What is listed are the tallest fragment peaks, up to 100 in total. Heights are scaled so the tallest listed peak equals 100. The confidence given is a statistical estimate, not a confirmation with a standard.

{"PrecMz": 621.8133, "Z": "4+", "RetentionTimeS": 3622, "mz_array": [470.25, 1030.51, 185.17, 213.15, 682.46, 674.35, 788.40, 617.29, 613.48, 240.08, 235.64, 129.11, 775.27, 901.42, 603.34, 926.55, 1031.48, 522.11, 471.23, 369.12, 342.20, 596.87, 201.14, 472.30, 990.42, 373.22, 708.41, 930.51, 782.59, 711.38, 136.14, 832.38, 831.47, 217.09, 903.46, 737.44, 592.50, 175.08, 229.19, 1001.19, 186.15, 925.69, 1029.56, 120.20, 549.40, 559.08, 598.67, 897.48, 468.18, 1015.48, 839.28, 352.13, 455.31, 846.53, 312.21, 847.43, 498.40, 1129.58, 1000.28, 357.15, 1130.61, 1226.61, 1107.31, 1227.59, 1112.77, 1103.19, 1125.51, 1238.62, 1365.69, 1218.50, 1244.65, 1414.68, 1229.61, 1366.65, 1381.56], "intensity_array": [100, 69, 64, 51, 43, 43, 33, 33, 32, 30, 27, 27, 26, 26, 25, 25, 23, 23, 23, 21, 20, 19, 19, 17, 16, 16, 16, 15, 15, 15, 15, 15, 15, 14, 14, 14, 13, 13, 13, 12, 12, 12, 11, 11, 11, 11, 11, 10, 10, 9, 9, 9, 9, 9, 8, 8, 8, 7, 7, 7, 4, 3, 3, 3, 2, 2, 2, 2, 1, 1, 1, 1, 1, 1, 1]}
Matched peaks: 470.25: y4 | 682.46: b11-H2O 2+ | 674.35: y6 | 617.29: y5 | 240.08: b2-NH3 | 235.64: y4 2+ | 775.27: y7 | 471.23: y4 M+1 | 369.12: b3-NH3 | 990.42: y9 | 373.22: y3 | 782.59: b13-H2O 2+ | 832.38: a7 | 903.46: y8 | 175.08: y1 | 229.19: a2 | 925.69: b16-H2O 2+ | 120.20: immonium F | 468.18: b4-NH3 | 846.53: b14-H2O 2+ | 1129.58: b9 | 1130.61: b9 M+1 | 1226.61: b10-H2O | 1244.65: b10
Interpretation: QQEVFDLIRDHISQTGM[+15.9949]PPTR - 0.99
Chemical formula: C106H170N32O35S | Theoretical neutral mass: 2483.2227 Da | Error: +0.6 ppm | Cleavages seen: 10 of 20 | Neutral mass: 2483.224 Da | Residues whose order the peaks leave open: Q1-R9, H11-I12, P19-T20

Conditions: The protease used was trypsin. Peptides were fragmented with HCD and the spectra were recorded on Orbitrap Fusion. Expect fragment mass errors of up to 0.5 m/z.